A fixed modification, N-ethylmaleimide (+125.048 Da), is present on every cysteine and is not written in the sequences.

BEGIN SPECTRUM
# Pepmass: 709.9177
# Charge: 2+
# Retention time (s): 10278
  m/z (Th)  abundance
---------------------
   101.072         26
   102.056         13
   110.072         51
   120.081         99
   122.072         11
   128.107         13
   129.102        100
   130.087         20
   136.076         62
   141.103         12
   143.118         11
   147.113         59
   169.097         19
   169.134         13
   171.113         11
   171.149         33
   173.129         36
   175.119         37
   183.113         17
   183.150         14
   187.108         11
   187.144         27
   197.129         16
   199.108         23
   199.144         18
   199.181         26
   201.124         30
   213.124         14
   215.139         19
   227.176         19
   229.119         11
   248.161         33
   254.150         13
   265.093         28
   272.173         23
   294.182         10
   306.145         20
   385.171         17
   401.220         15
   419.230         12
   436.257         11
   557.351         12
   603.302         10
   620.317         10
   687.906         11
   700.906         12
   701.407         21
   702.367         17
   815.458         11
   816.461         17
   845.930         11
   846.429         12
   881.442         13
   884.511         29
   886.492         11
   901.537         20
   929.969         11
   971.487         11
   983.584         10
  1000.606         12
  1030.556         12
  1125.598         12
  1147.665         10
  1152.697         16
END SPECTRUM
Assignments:
ion	m/z
y1	175.119
y2	272.173
y7	901.537
y8	1000.606
y9++	557.351
b3	306.145
b4	419.230
b10	1147.665
y7-NH3	884.511
y8-NH3	983.584
b4-H2O	401.220
p-NH3++	701.407
immonium F	120.081
Best candidate: FGTLVNFVLRPR (confidence 0.90)
Chemical formula: C67H107N19O15
Theoretical neutral mass: 1417.8194 Da
Bond coverage: 5 of 11
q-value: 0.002
Protein match: Protein xmas (xmas, Q9U3V9)
Location: 36-47
Protein's organism: Drosophila melanogaster

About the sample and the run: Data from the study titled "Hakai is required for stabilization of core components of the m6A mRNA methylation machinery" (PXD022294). The sample analysed here came from Drosophila melanogaster. Experimental condition: strain: S2R+; material: cells; genotype: control knockdown (lacZ dsRNA). The digestion used trypsin. Peptides were fragmented with HCD and the spectra were recorded on Q Exactive Plus.